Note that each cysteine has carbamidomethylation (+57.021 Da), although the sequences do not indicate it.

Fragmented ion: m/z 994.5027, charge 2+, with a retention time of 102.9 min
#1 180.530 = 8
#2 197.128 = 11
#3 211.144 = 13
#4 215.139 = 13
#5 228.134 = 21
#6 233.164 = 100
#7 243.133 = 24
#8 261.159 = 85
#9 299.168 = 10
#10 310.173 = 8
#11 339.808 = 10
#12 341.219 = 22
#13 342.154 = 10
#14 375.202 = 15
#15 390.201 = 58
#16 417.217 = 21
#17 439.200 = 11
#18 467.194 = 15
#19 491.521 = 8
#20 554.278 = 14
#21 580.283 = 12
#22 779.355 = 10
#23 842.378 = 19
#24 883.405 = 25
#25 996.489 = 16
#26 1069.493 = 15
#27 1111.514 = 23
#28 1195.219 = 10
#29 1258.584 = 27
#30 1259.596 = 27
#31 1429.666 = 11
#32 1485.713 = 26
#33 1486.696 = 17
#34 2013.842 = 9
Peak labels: 417.217 [y4], 554.278 [y5], 883.405 [y8], 996.489 [y9], 1111.514 [y10], 1258.584 [y11], 1485.713 [y13], 261.159 [b2], 390.201 [b3], 779.355 [y7-NH3], 233.164 [a2], 211.144 [int(PL)], 215.139 [int(LE-CO)], 228.134 [int(GK[Acetyl])], 243.133 [int(LE)], 341.219 [int(IGK[Acetyl])], 375.202 [int(GK[Acetyl]F)], 1259.596 [y11 iso1]
Top hit: FLEIGK[Acetyl]FDLSQNHPLGM
P(correct): 0.99
Next best: none
Bonds covered: 9 of 16
Protein's organism: Homo sapiens
Precursor neutral mass: 1986.991 Da
Termini: one end was not made by the enzyme
Order not fixed by the main ion series: F1-L2, G5-K6, S10-N12, P14-M17

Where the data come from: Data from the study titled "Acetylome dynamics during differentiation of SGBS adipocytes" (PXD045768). The biological source of the sample is Homo sapiens. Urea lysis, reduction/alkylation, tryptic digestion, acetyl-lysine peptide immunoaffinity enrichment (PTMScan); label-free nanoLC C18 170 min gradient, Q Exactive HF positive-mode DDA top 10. The sample: strain: SGBS; material: differentiating adipocytes (cells); treatment: adipogenic differentiation; extract: acetyl-lysine immunoaffinity enriched peptides. The digest was prepared with trypsin. Instrument for these spectra: Q Exactive HF.